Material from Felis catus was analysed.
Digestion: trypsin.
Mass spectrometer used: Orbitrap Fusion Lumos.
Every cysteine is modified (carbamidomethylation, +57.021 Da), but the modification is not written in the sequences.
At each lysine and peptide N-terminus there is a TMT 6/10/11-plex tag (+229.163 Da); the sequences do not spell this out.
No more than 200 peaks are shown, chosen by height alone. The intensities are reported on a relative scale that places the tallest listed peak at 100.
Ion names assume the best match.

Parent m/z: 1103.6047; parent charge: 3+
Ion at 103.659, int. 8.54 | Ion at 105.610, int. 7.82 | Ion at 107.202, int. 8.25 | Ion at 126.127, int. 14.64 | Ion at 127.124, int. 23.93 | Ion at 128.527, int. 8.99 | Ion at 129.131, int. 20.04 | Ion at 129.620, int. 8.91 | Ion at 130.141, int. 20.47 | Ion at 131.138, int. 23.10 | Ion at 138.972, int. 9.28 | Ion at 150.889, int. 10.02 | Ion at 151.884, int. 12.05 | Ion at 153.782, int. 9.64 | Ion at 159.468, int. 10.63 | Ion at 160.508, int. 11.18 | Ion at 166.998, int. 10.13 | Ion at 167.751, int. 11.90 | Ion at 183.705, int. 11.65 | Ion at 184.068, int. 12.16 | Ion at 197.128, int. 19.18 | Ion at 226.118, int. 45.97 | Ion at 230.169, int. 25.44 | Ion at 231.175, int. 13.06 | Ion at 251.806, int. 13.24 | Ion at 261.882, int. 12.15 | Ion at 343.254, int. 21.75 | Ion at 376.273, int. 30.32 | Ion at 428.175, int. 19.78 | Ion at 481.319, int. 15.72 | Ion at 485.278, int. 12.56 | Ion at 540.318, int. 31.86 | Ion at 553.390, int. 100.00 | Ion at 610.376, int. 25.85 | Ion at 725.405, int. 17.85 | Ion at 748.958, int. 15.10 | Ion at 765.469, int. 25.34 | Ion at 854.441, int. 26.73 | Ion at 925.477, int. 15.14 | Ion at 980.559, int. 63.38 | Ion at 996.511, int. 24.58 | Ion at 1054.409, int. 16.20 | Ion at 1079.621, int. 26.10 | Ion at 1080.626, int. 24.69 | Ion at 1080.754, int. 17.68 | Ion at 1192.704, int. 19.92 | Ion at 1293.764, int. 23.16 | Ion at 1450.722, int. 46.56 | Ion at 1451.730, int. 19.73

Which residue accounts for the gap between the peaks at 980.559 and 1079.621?
A gap of 99.062 fits valine (V), residue mass 99.068.

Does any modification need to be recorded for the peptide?
No, nothing to report.

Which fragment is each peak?
376.273 y1 +K, 610.376 y3 +YA, 725.405 y4 +D, 854.441 y5 +E, 925.477 y6 +A, 996.511 y7 +A, 1450.722 y11, 343.254 b1 +L, 553.390 b3 +PI, 765.469 b5 +PD, 980.559 b7 +SQ, 1079.621 b8 +V, 1192.704 b9 +I, 1293.764 b10 +T, 197.128 int PV, 226.118 int PQ, 428.175 int PDSQ, 230.169 whole tag, 126.127 tag reporter, 127.124 tag reporter, 129.131 tag reporter, 130.141 tag reporter, 131.138 tag reporter, 1080.626 b8 13C, 1451.730 y11 13C

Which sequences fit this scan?
LPIPDSQVITINPQLPVEEAAEDYAK - 99%

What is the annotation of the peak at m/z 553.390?
Identity of m/z 553.390: b3 - the first 3 residues (LPI), charge 1+.

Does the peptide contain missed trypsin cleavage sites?
Count: 0.

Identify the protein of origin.
6-phosphogluconolactonase (PGLS, A0ABI8AAT1), residues 104 to 129.